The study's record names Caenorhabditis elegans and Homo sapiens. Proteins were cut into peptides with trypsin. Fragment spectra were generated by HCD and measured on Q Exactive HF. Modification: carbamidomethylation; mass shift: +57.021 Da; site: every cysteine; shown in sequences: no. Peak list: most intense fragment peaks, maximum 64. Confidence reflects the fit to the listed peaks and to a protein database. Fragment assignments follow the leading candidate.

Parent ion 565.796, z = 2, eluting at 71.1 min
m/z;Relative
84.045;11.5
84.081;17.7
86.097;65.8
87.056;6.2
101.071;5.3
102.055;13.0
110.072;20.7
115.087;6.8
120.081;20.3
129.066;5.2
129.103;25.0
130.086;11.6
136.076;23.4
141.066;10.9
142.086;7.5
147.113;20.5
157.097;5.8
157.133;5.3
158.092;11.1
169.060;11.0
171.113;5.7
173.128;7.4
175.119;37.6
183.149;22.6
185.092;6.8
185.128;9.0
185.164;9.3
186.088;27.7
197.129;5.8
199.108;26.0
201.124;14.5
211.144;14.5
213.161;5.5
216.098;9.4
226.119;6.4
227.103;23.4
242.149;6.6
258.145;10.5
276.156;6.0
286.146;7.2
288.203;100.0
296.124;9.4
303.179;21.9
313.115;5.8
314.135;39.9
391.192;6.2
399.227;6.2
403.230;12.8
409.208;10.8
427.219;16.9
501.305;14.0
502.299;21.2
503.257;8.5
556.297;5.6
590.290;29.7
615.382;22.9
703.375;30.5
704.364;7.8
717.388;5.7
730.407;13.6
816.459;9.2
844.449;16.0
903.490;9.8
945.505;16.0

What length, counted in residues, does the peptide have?
Residue count: 10.

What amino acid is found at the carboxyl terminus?
Arginine, written R.

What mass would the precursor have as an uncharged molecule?
That works out to 1129.577 Da: (m/z − 1.00728) × 2.

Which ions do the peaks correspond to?
86.097: L/I immonium; 87.056: N immonium; 158.092: a2; 169.060: b2-NH3; 175.119: y1; 186.088: b2; 288.203: y2; 403.230: y3; 502.299: y4; 615.382: y5; 730.407: y6; 844.449: y7; 945.505: y8

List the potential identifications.
1) ANTNDIVDIR (almost certain)

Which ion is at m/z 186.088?
m/z 186.088 is identified as b2, representing the first 2 residues (AN), charge 1+.